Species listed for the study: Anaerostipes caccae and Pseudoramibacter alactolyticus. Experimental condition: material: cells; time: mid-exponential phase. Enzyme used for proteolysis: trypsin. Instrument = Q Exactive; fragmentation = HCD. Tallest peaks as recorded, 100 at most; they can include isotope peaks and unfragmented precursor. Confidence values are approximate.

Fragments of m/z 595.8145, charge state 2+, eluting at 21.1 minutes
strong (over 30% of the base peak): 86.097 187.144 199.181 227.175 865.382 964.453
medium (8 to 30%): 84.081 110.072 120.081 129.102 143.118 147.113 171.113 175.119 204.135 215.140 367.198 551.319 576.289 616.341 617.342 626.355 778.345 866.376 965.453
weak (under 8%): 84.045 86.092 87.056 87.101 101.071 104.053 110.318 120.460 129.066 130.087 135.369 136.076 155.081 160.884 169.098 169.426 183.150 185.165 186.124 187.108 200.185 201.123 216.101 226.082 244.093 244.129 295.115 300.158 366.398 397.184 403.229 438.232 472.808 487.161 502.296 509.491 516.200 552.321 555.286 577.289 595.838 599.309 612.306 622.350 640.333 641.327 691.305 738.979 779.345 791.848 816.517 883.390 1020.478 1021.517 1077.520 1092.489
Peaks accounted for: 175.119 = y1 +R, 576.289 = y5, 691.305 = y6 +D, 778.345 = y7 +S, 865.382 = y8 +S, 964.453 = y9 +V, 1077.520 = y10 +I, 227.175 = b2 +II, 199.181 = a2, 169.098 = int VS-18, 187.108 = int VS, 86.097 = immonium L/I, 87.056 = immonium N, 104.053 = immonium M, 87.101 = immonium L/I isotope, 200.185 = a2 isotope, 577.289 = y5 isotope, 779.345 = y7 isotope, 965.453 = y9 isotope
Rank 1: IIVSSDGNMVR, 0.99
Mods: none
Calculated monoisotopic mass: 1189.6125 Da
Explained intensity: 44%
Bond coverage: 7 of 10
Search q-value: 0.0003
Protein: Lipoprotein (ANACAC_01032, B0MBL1)
Protein's organism: Anaerostipes caccae
Order not fixed by the main ion series: G7-V10